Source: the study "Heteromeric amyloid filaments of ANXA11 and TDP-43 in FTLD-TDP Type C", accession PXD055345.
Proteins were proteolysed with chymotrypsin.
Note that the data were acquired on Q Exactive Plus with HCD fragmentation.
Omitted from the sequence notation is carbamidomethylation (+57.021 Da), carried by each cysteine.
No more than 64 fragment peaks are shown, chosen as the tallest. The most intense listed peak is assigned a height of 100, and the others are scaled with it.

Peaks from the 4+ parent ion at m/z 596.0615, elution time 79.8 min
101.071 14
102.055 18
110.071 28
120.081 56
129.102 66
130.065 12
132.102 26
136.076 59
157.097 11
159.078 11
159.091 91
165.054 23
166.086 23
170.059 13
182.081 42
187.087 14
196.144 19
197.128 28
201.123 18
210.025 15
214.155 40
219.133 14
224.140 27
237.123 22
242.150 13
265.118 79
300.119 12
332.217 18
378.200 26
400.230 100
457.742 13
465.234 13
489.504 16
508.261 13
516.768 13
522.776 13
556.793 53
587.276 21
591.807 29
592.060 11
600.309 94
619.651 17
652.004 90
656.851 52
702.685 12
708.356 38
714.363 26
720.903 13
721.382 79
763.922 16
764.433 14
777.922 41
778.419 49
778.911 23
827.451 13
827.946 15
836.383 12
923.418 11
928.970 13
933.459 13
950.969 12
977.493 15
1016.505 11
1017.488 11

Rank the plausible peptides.
QLWPSDVDKLSPTDNLPRGSR (confidence 99%)

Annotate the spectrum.
y7(2+): 400.230
y8(2+) +D: 457.742
y9(2+) +T: 508.261
y10(2+) +P: 556.793
y11(2+) +S: 600.309
y12(2+) +L: 656.851
y13(2+) +K: 720.903
y14(2+) +D: 778.419
y15(2+) +V: 827.946
y17(2+) +SD: 928.970
y17(3+): 619.651
y18(2+) +P: 977.493
y18(3+): 652.004
b2 +QL: 242.150
b10(2+): 591.807
b2-18: 224.140
b8-18: 923.418
a1: 101.071
a2: 214.155
internal-LS: 201.123
internal-PSD: 300.119
imm W: 159.091